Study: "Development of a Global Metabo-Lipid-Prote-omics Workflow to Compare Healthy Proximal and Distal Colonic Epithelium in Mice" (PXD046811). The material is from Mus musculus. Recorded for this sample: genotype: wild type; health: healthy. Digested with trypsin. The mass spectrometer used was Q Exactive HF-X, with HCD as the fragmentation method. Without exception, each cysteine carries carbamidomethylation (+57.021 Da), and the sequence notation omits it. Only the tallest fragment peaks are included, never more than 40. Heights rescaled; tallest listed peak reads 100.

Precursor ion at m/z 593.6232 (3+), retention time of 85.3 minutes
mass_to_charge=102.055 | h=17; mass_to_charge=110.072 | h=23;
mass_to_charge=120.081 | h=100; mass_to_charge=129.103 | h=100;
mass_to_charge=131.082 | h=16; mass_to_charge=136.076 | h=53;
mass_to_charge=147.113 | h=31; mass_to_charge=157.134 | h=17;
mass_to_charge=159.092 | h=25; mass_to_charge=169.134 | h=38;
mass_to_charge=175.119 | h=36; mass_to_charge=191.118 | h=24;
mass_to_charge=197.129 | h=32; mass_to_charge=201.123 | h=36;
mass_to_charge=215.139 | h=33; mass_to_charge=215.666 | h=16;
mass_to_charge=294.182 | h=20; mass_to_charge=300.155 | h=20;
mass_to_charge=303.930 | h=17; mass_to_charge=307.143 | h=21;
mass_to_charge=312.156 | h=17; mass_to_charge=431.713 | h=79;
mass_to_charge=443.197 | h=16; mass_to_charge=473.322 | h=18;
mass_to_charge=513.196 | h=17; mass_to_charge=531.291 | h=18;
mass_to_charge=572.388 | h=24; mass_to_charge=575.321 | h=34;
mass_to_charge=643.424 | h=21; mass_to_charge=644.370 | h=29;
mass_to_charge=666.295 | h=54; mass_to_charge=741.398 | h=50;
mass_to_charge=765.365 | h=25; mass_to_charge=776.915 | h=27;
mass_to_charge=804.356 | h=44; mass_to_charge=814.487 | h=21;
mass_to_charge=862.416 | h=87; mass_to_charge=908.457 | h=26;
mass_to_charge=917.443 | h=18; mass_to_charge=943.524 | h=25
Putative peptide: YKYGYEIPVDMLCK - fairly high
Calculated mass: 1777.8419 Da
Bond coverage: 6 of 13
Source protein: Proteasome subunit alpha type-6 (Psma6, Q9QUM9)
Species: Mus musculus
Residues whose order the peaks leave open: Y1-E6, D10-L12
Ions assigned:
- 129.10: y1-H2O
- 862.42: y7
- 431.71: y7++
- 666.30: y5
- 136.08: Imm-Y
- 804.36: b6
- 147.11: y1
- 765.37: y6
- 307.14: y2
- 917.44: b7
- 312.16: int PVD
- 102.06: Imm-E
- 513.20: int YGYE
- 443.20: int PVDM